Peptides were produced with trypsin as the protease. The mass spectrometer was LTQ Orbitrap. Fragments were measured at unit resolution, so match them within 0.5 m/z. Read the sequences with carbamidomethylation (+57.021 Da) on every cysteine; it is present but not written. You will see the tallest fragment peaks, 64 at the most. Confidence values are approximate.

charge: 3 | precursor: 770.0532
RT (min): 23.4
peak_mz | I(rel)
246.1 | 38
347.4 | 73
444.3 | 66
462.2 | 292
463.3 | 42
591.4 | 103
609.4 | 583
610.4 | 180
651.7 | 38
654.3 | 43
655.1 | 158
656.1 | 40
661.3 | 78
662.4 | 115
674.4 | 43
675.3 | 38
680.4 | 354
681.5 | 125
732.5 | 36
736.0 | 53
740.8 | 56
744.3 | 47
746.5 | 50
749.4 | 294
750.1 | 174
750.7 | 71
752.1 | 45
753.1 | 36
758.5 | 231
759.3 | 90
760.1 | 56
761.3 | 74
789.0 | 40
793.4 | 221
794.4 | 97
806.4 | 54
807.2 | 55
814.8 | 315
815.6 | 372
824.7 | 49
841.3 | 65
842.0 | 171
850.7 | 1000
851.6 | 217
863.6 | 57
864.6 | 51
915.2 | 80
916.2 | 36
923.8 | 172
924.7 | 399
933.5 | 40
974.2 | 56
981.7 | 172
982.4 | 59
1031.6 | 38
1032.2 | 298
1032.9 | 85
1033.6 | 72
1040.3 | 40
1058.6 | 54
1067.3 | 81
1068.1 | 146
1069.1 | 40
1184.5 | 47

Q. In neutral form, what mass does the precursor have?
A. Neutral mass = 3 × (m/z − 1.00728) = 2307.138 Da.

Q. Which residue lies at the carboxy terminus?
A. Arginine, i.e. R.

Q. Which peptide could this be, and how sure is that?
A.
1. DIADFVANKPIDSELAFDTAR, probability 99%

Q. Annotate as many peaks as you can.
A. 246.1 y2 | 347.4 y3 | 444.3 y4-H2O | 462.2 y4 | 463.3 y4 M+1 | 591.4 y5-H2O | 609.4 y5 | 610.4 y5 M+1 | 661.3 b6 | 662.4 y6-H2O | 680.4 y6 | 681.5 y6 M+1 | 732.5 b7 | 749.4 b14-H2O++ | 758.5 b14++ | 789.0 y14++ | 793.4 y7 | 794.4 y7 M+1 | 814.8 b15++ | 824.7 y15++ | 850.7 b16++ | 915.2 b17-H2O++ | 923.8 b17++ | 981.7 b18++ | 1032.2 b19++